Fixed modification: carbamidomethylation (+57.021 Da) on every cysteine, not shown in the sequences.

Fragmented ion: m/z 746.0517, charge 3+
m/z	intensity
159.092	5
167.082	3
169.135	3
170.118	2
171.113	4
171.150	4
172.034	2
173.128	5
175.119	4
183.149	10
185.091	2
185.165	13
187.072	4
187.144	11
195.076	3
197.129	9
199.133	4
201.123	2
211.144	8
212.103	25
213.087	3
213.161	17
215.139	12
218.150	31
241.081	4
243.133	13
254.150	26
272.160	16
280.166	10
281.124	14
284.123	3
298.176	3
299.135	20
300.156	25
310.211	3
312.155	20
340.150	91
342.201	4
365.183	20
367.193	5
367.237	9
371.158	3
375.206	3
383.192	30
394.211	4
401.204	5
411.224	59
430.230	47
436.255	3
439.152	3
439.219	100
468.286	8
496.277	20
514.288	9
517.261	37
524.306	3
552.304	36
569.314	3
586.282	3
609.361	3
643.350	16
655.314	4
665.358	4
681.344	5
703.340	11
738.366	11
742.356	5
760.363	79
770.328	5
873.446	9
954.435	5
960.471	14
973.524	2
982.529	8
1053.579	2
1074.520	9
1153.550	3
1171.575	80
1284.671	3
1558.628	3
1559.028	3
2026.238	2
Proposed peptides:
1. [Gln->pyro-Glu]-QEVVIEGLTIPNSIGWSPDAK - high, 99%
PTMs: cyclisation to pyroglutamate on the N-terminus; Calculated mass: 2235.1423 Da; Error: -4.0 ppm; Share of listed intensity explained: 80%; Bonds covered: 15 of 20; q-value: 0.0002; Order not shown by the fragments: Q1-E2, L8-I10, P18-D19, A20-K21
Fragment matches: {"b(4)": 439.219, "b(3)": 340.150, "y(11)": 1171.575, "y(7)": 760.363, "a(4)": 411.224, "y(4)": 430.230, "y(5)": 517.261, "b(5)": 552.304, "y(2)": 218.150, "internal-GLT-H2O": 254.150, "internal-PN": 212.103, "internal-IEG": 300.156, "a(3)": 312.155, "internal-PNS": 299.135, "internal-VI": 213.161, "internal-GLT": 272.160, "y(9)": 960.471, "internal-PNS-H2O": 281.124, "internal-VI-CO": 185.165, "internal-IE": 243.133, "internal-LT": 215.139, "b(7)": 738.366, "y(6)": 703.340, "internal-LT-CO": 187.144, "internal-IP-CO": 183.149, "internal-LT-H2O": 197.129, "y(8)": 873.446, "y(10)": 1074.520, "internal-IP": 211.144, "b(6)": 681.344, "immonium W": 159.092, "internal-EGLT": 401.204, "y(7)-H2O": 742.356, "internal-EG": 187.072, "b(2)": 241.081, "internal-GL": 171.113, "internal-VIE": 342.201, "internal-PNSIGW": 655.314, "internal-PDA": 284.123, "a(5)": 524.306, "a(2)": 213.087, "internal-SPDA": 371.158, "internal-SP-H2O": 167.082, "y(2)-NH3": 201.123, "internal-SP": 185.091}

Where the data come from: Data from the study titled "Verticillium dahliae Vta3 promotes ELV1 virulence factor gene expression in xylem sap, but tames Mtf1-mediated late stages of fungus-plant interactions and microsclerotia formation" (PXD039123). The sample comes from Verticillium dahliae JR2. Mycelium grown 5 days in potato dextrose medium; protein extraction, GFP-Trap agarose pull-down, chloroform-methanol extraction, trypsin digest with RapiGest, StageTip cleanup; nanoLC-MS/MS on Q Exactive HF (HCD), MaxQuant/Perseus label-free analysis. Sample details: strain: JR2; material: mycelium; medium: potato dextrose medium; time: 5 days growth; extract: GFP-Trap pull-down eluate. Digest: trypsin. MS used: Q Exactive HF. Fragment peaks have been charge-reduced to 1+ wherever their charge could be determined.